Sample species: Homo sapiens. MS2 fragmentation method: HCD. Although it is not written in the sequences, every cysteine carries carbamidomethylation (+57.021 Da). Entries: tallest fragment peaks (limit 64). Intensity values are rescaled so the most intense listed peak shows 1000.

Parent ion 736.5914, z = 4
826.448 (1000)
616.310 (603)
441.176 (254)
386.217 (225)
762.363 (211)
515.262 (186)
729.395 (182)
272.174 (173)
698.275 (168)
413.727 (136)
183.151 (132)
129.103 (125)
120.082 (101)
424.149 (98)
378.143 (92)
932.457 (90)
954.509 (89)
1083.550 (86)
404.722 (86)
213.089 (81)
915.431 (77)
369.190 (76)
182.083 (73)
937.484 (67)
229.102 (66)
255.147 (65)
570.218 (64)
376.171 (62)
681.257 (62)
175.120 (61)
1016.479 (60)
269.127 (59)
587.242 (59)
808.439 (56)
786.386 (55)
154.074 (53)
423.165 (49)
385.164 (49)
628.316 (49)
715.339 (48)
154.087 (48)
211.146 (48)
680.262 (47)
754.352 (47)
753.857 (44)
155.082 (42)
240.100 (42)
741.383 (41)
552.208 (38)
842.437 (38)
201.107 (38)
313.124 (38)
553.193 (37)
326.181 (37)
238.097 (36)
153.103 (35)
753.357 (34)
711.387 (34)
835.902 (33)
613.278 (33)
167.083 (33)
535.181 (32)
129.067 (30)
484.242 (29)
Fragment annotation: y1 at 175.120, y2 at 272.174, y3 at 386.217, y4 at 515.262, y5 at 616.310, y6 at 729.395, y7 at 826.448, y7^2 at 413.727, y8 at 954.509, y9 at 1083.550, y14^2 at 762.363, y15^2 at 835.902, y2-NH3 at 255.147, y3-NH3 at 369.190, y6-H2O at 711.387, y7-H2O at 808.439, y7-H2O^2 at 404.722, y8-NH3 at 937.484, y14-H2O^2 at 753.357, y14-NH3^2 at 753.857, int(PG) at 155.082, int(PL-CO) at 183.151, int(PM-CO) at 201.107, int(PL) at 211.146, int(PD) at 213.089, int(PM) at 229.102, int(PGN) at 269.127, int(PMF) at 376.171, int(PGNGD) at 441.176, int(PDLSA) at 484.242, int(PGNGDE) at 570.218, Imm-F at 120.082, y14-NH3^2 M+1 at 754.352
Best hit: [Carbamyl]-CKPDLSAETPMFPGNGDEQPLTENPR (confidence 90%)
PTMs: carbamylation on the N-terminus
Monoisotopic mass: 2942.3175 Da
Precursor error: +6.5 ppm
Matched intensity: 72%
Residues whose order the peaks leave open: C1-M11, P13-D17